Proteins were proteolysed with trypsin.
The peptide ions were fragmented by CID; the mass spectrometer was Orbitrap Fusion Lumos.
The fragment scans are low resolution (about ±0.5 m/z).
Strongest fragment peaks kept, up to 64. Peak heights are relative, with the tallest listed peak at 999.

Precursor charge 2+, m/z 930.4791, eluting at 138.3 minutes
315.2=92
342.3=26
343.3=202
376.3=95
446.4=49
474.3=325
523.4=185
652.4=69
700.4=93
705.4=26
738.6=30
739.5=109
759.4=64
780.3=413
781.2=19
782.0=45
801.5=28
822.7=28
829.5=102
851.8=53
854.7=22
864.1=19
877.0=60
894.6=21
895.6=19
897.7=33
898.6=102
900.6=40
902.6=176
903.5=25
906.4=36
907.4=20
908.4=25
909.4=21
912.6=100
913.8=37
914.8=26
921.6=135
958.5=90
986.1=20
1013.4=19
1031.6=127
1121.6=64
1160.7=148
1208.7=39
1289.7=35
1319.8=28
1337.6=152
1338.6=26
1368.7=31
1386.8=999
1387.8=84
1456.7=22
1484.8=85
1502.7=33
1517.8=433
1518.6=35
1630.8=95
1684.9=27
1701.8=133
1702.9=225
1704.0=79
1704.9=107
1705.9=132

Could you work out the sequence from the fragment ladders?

At charge 2+, a precursor m/z of 930.4791 gives a neutral mass of 1858.944 Da.

y ions: C-terminus first, starting mass water plus a proton (19.018):
y1 376.3: +357.3 = K(+229.16)
y2 523.4: +147.1 = F
y3 652.4: +129.0 = E
y4 739.5: +87.1 = S
y5 902.6: +163.1 = Y
y6 1031.6: +129.0 = E
y7 1160.7: +129.1 = E
y8 1289.7: +129.0 = E
y9 1386.8: +97.1 = P
y10 1517.8: +131.0 = M
Beyond the last y ion, up to the whole peptide (MH+): 342.2 = L/I with the terminal +229.16

b series | from N-terminus | start H+ (1.007):
b1 343.3: +342.3 = L/I with the terminal +229.16
b2 474.3: +131.0 = M
b4 700.4: +226.1 = a gap (could be E + P, or L/I + L/I, in either order)
b5 829.5: +129.1 = E
b6 958.5: +129.0 = E
b7 1121.6: +163.1 = Y
b8 1208.7: +87.1 = S
b9 1337.6: +128.9 = E
b10 1484.8: +147.2 = F
Difference between MH+ less water and the last b ion: 357.1 = K(+229.16)

We match the spectrum to [+229.1629]-IMPEEEYSEFK[+229.1629], calculated mass 1858.943 Da. The masses do not tell L from I, so that choice is not read from the ladders.

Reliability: 99%
Identified fragments:
315.2 a1
343.3 b1
376.3 y1
446.4 a2
474.3 b2
523.4 y2
652.4 y3
700.4 b4
739.5 y4
759.4 y10²⁺
801.5 a5
829.5 b5
902.6 y5
903.5 y5 13C
921.6 p-H2O²⁺
958.5 b6
1031.6 y6
1121.6 b7
1160.7 y7
1208.7 b8
1289.7 y8
1319.8 b9-H2O
1337.6 b9
1338.6 b9 13C
1368.7 y9-H2O
1386.8 y9
1387.8 y9 13C
1456.7 a10
1484.8 b10
1517.8 y10
1518.6 y10 13C